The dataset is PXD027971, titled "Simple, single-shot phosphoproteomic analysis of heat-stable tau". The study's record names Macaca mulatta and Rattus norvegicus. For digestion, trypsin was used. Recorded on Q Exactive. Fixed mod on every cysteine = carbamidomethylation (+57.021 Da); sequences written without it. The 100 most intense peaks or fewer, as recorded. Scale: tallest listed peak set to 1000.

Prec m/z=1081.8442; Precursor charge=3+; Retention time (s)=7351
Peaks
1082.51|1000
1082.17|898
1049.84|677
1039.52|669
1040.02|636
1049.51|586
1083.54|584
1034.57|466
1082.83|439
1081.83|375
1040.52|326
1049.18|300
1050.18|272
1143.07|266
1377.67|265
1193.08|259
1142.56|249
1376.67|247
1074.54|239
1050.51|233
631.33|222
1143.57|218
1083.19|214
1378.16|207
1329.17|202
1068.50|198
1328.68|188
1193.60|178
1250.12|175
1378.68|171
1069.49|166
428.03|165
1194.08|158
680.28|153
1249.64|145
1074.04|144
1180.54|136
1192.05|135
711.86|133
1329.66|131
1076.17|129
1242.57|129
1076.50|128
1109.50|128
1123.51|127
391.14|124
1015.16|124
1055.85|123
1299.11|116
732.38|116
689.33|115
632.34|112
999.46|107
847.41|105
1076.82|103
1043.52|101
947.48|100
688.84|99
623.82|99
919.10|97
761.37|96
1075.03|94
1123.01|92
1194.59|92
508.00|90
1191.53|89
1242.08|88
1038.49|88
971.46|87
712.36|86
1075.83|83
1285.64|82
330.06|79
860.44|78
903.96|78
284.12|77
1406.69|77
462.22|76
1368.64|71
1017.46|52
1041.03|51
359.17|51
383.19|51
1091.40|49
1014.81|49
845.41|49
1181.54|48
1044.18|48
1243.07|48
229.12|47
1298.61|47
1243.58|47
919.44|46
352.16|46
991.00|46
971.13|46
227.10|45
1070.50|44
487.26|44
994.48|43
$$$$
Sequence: MAMGVSALTHS[Phospho]PSSSSISSVSSVASSVGGRPSR
Estimated probability: 0.99
Modified residues: phosphorylation on S11; Chemical formula: C128H220N41O51PS2; Monoisotopic mass: 3242.5061 Da; Error: +1.4 ppm; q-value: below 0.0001; Stretches of unproven order: M1-G4, S6-A7, S16-V20, S21-V23, A24-R33
Marked peaks: 391.14: b4 | 487.26: y10++ | 623.82: y13++ | 761.37: b8 | 860.44: y18++ | 903.96: y19++ | 947.48: y20++ | 991.00: y21++ | 999.46: b10 | 1039.52: y22++ | 1040.02: y22++ M+1 | 1040.52: y22++ M+2 | 1041.03: y22++ M+3 | 1049.18: prec-H3PO4+++ | 1049.51: prec-H3PO4+++ M+1 | 1049.84: prec-H3PO4+++ M+2 | 1050.18: prec-H3PO4+++ M+3 | 1068.50: b11-H3PO4 | 1074.04: y23-H3PO4++ | 1075.83: prec-H2O+++ | 1081.83: prec+++ | 1082.17: prec+++ M+1 | 1082.51: prec+++ M+2 | 1123.01: y23++ | 1123.51: y23++ M+1 | 1142.56: y24-H3PO4++ | 1143.07: y24-H3PO4++ M+1 | 1143.57: y24-H3PO4++ M+2 | 1191.53: y24++ | 1193.08: y25-H3PO4++ | 1242.08: y25++ | 1249.64: y26-H3PO4++ | 1298.61: y26++ | 1299.11: y26++ M+1 | 1328.68: y14-NH3 | 1368.64: y28-H2O++ | 1377.67: y28++ | 1378.16: y28++ M+1 | 1406.69: y30-H3PO4++